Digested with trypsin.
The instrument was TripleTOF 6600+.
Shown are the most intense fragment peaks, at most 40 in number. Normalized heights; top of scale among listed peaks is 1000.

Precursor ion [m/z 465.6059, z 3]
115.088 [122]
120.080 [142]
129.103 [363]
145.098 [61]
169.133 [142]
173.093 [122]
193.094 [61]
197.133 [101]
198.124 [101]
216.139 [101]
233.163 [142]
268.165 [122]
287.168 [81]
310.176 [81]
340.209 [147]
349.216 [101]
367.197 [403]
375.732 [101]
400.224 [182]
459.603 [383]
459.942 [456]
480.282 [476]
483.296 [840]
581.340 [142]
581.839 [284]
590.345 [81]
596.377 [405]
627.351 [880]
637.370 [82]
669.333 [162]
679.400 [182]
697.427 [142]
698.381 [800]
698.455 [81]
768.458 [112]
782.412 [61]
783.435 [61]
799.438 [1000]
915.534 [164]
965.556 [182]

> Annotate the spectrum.
310.18,y2
367.20,y3
480.28,y4
627.35,y5
698.38,y6
799.44,y7
400.22,y7++
590.35,y11++
483.30,b5
596.38,b6
697.43,b7
349.22,b7++
768.46,b8
915.53,b9
129.10,y1-H2O
782.41,y7-NH3
965.56,y9-H2O
581.34,y11-H2O++
581.84,y11-NH3++
198.12,b2-H2O
679.40,b7-H2O
340.21,b7-H2O++
375.73,b8-H2O++
459.60,precursor-H2O+++
145.10,internal TA-CO
173.09,internal TA
268.17,internal PVA
120.08,immonium F

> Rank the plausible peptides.
* SKPVALTAFLGYK [confident]

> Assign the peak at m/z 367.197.
m/z: 367.197 | Ion: y3 | Description: the last 3 residues (GYK), charge 1+

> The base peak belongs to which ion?
Assignment for m/z 799.438: y7, i.e. the last 7 residues (TAFLGYK), charge 1+.

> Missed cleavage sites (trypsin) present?
Zero missed sites.

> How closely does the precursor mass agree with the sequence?
Theoretical m/z = 465.6063, thus error = -0.8 ppm.